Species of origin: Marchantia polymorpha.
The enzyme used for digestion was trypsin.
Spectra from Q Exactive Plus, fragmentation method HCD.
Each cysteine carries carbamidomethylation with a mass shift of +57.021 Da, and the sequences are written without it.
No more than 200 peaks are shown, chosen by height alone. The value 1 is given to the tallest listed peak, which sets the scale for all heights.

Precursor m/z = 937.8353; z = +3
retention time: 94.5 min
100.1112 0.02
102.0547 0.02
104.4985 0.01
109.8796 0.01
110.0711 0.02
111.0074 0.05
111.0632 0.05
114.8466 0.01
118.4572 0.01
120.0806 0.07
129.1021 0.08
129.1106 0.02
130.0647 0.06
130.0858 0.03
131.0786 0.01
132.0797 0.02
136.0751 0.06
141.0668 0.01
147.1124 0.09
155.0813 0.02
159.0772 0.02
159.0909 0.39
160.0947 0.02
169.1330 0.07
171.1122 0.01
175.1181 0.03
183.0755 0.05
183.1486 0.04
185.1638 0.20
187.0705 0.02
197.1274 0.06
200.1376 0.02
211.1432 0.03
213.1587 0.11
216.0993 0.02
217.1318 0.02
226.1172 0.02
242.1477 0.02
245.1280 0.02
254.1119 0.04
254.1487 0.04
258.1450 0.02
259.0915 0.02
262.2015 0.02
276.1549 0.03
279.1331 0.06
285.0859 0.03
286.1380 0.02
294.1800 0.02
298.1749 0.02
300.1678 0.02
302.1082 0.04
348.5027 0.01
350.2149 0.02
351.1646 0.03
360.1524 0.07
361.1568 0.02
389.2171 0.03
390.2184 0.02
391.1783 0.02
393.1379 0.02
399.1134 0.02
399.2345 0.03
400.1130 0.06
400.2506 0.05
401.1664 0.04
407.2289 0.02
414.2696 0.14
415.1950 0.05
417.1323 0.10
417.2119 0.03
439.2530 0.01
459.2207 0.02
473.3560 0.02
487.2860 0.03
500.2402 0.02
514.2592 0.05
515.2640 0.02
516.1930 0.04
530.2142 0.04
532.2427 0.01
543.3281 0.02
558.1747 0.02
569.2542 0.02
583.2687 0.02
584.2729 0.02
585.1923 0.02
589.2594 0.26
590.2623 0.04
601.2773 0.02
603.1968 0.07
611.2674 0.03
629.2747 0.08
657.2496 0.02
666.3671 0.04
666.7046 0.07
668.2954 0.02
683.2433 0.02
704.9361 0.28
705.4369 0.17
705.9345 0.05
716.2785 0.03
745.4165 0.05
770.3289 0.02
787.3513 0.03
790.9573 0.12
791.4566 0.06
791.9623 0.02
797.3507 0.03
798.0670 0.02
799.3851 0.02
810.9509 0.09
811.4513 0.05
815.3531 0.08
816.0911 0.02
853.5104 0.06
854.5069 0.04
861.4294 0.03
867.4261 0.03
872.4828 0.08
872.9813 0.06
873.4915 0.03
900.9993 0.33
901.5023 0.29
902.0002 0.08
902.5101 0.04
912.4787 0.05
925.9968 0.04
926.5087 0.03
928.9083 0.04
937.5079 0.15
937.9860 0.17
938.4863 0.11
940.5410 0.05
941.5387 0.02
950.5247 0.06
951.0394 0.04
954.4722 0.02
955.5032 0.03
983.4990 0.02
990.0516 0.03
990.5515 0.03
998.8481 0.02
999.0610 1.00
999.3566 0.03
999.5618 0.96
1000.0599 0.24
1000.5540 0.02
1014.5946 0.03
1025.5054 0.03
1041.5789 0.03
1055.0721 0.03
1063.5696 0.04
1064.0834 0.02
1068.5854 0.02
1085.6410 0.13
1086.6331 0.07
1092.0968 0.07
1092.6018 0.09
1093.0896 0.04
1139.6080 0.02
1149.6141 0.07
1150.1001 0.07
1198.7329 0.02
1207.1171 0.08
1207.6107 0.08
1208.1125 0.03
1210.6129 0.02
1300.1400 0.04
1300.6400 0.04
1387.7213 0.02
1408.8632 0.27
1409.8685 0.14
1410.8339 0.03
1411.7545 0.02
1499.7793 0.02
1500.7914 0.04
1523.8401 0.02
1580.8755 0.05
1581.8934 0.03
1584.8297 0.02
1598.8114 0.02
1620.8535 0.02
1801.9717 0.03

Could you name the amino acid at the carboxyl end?
Residue: lysine (K).

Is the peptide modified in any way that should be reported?
None.

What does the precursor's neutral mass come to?
From (m/z − 1.00728) × 3 we get 2810.484 Da.

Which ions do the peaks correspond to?
147.11 [y1], 414.27 [y4], 745.42 [y7], 1014.59 [y9], 1085.64 [y10], 543.33 [y10(2+)], 1198.73 [y11], 1408.86 [y13], 704.94 [y13(2+)], 790.96 [y15(2+)], 872.48 [y16(2+)], 901.00 [y17(2+)], 950.52 [y18(2+)], 999.06 [y19(2+)], 1063.57 [y20(2+)], 1092.10 [y21(2+)], 1149.61 [y22(2+)], 1207.12 [y23(2+)], 1300.14 [y24(2+)], 213.16 [b2], 399.23 [b3], 514.26 [b4], 815.35 [b7], 129.10 [y1-H2O], 130.09 [y1-NH3], 990.05 [y19-H2O(2+)], 1055.07 [y20-NH3(2+)], 611.27 [b5-H2O], 668.30 [b6-H2O], 797.35 [b7-H2O], 1025.51 [b19-NH3(2+)], 185.16 [a2], 155.08 [internal PG], 159.08 [internal GE-CO], 169.13 [internal PV-CO], 171.11 [internal GI], 183.15 [internal PL-CO], 187.07 [internal GE], 197.13 [internal PV], 211.14 [internal PL], 217.13 [internal FP-CO], 245.13 [internal FP], 254.15 [internal PVG], 300.17 [internal LW], 393.14 [internal GYGD], 415.20 [internal LWD], 417.21 [internal PVGY], 439.25 [internal DPLI], 589.26 [internal PVGYGD], 102.05 [imm. E], 120.08 [imm. F], 136.08 [imm. Y], 159.09 [imm. W], 160.09 [imm. W 13C], 515.26 [b4 13C], 590.26 [internal PVGYGD 13C], 705.44 [y13(2+) 13C], 705.93 [y13(2+) 13C2], 791.46 [y15(2+) 13C], 791.96 [y15(2+) 13C2], 872.98 [y16(2+) 13C], 901.50 [y17(2+) 13C], 902.00 [y17(2+) 13C2], 902.51 [y17(2+) 13C3], 990.55 [y19-H2O(2+) 13C], 999.56 [y19(2+) 13C], 1000.06 [y19(2+) 13C2], 1000.55 [y19(2+) 13C3], 1092.60 [y21(2+) 13C], 1207.61 [y23(2+) 13C], 1208.11 [y23(2+) 13C2], 1300.64 [y24(2+) 13C], 1409.87 [y13 13C]

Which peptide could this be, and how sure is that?
VLWDDGEPVGYGDPLIAIRPSFPGIK - very likely, 90%

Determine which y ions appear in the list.
y1, y4, y7, y9, y10, y11, y13, y15, y16, y17, y18, y19, y20, y21, y22, y23 and y24.

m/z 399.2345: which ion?
The peak at m/z 399.2345 is the ion b3, which here means the first 3 residues (VLW), charge 1+.